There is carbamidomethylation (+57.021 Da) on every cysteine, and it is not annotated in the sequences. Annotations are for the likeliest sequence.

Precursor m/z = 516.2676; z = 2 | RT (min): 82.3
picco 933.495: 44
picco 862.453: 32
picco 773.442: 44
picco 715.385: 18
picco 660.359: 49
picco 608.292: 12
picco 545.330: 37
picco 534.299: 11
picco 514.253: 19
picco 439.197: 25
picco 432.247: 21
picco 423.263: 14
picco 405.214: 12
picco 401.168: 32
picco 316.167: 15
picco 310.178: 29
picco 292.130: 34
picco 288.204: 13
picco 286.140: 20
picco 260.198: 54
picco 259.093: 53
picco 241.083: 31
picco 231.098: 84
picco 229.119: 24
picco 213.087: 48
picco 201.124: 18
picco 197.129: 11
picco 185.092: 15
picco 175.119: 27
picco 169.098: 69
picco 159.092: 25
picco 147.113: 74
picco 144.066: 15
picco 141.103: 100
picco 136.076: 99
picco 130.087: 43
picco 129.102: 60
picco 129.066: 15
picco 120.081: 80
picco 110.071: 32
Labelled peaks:
y1-H2O: 129.102
y1-NH3: 130.087
y1: 147.113
a2: 231.098
b2-H2O: 241.083
b2: 259.093
y2: 260.198
internal DLG: 286.140
internal DLGD: 401.168
y4: 432.247
y5: 545.330
y6: 660.359
y7: 773.442
Proposed sequence: (ac)-SEIDLGDIK (80%)
Measured neutral mass: 1030.521 Da

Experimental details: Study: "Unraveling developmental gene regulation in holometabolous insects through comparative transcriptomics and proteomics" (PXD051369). Source organism: Bombyx mori. Conditions of this sample: material: whole animal; time: pupa, day 3 post-pupation; stage: pupa. Cleaved with trypsin. Which instrument and fragmentation? Orbitrap Exploris 480 and HCD.